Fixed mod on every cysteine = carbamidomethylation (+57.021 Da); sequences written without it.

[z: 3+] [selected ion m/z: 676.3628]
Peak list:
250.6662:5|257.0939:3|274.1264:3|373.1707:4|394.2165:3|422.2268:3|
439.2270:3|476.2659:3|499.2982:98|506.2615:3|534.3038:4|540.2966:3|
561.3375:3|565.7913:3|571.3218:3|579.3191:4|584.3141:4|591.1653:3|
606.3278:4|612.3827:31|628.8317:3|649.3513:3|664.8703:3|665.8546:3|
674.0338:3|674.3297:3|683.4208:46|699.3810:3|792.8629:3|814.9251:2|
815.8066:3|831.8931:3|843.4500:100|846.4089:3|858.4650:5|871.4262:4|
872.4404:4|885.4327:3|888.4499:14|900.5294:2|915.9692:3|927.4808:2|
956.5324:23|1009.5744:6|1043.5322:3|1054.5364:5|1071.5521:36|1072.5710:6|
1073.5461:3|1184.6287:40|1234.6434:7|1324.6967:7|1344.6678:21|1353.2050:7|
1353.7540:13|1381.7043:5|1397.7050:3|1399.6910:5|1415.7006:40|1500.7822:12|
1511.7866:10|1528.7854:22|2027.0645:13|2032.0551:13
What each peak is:
mz,ion
499.30,y4+
612.38,y5+ +I
683.42,y6+ +A
843.45,y7+ +C
422.23,y7++
956.53,y8+ +L
439.23,b4+
699.38,b6+ +LF
871.43,b8+ +GD
1071.55,b9+ +K[Lactyl]
1184.63,b10+ +L
1344.67,b11+ +C
1415.70,b12+ +A
1528.79,b13+ +I
534.30,b5-H2O+
584.31,b10-NH3++
1397.71,b12-H2O+
1500.78,a13+
2027.06,p+
373.17,GDK[Lactyl] internal
Best hit: SLHTLFGDK[Lactyl]LCAIPNLR - strong
Modified residues: lactylation on K9
Molecular formula: C90H147N25O26S
Share of listed intensity explained: 72%
Bonds covered: 8 of 16
Protein: Albumin (Alb, P07724)
Position in protein: 89-105

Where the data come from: Sample from Mus musculus. The sample: material: kidney. Enzyme: trypsin. Instrument = timsTOF Pro. Multiply charged fragments may be listed at their singly charged m/z, since the data were charge-deconvoluted.